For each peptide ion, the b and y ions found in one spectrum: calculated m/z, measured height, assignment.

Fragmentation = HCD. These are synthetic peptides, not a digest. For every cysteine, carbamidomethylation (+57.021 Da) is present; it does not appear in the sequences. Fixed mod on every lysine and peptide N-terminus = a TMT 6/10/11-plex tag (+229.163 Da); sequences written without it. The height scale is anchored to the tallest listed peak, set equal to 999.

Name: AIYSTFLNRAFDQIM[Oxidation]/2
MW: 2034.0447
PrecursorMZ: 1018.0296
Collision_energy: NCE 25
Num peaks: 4
414.29 200 b2+
814.94 999 b12++
878.96 200 b13++
935.51 400 b14++

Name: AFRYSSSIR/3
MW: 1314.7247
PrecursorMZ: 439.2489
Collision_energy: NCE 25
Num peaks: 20
175.12 889 y1+
231.64 30 y4++
275.15 40 y5++
288.20 60 y2+
301.21 130 b1+
302.69 559 b3++
356.68 30 y6++
375.24 150 y3+
384.22 50 b4++
427.74 40 b5++
434.74 40 y7++
448.28 170 b2+
462.27 420 y4+
471.26 90 b6++
508.27 60 y8++
514.77 999 b7++
549.30 480 y5+
571.31 989 b8++
712.36 390 y6+
1028.54 100 b7+

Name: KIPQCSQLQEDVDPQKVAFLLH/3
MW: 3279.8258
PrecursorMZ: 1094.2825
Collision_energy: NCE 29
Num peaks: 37
156.08 535 y1+
269.16 182 y2+
350.76 30 b2++
382.24 101 y3+
463.32 30 b4++
529.31 101 y4+
587.43 91 b1+
600.35 61 y5+
641.40 999 y9++
650.88 121 b7++
698.91 40 y10++
699.42 91 y6+
700.51 212 b2+
707.42 151 b8++
748.45 161 y11++
771.45 161 b9++
805.96 40 y12++
835.97 161 b10++
870.48 30 y13++
893.48 252 b11++
925.62 30 b4+
934.51 50 y14++
943.02 182 b12++
991.05 30 y15++
1000.53 676 b13++
1056.68 30 y7+
1281.79 242 y9+
1291.17 131 y20++
1291.71 141 b16++
1341.25 61 b17++
1376.77 111 b18++
1396.81 61 y10+
1413.83 30 b8+
1450.30 81 b19++
1506.84 121 b20++
1563.39 202 b21++
1610.91 20 y12+

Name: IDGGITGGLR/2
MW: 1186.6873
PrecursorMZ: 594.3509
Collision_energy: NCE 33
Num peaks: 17
175.12 450 y1+
288.20 30 y2+
343.25 320 b1+
345.22 20 y3+
402.25 50 y4+
458.28 979 b2+
503.29 60 y5+
515.30 40 b3+
572.32 330 b4+
673.40 40 y7+
685.41 210 b5+
730.42 999 y8+
786.46 110 b6+
843.48 80 b7+
845.45 420 y9+
900.50 310 b8+
1013.58 160 b9+

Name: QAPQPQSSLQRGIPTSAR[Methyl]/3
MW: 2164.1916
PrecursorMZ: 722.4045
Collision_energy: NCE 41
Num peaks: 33
189.13 519 y1+
260.17 40 y2+
273.16 30 y5++
347.20 30 y3+
358.23 999 b1+
429.27 969 b2+
436.26 20 y8++
448.25 20 y4+
500.29 20 y9++
526.32 60 b3+
545.30 310 y5+
556.83 20 y10++
600.35 30 y11++
643.86 30 y12++
654.38 629 b4+
658.39 30 y6+
707.89 20 y13++
715.41 170 y7+
725.90 40 b11++
754.41 40 b12++
756.42 160 y14++
810.95 30 b13++
820.45 30 y15++
868.97 270 y16++
879.49 30 b6+
904.49 140 y17++
910.00 10 b15++
953.52 30 b16++
966.52 30 b7+
989.04 50 b17++
1053.55 20 b8+
1166.64 20 b9+
1450.80 10 b11+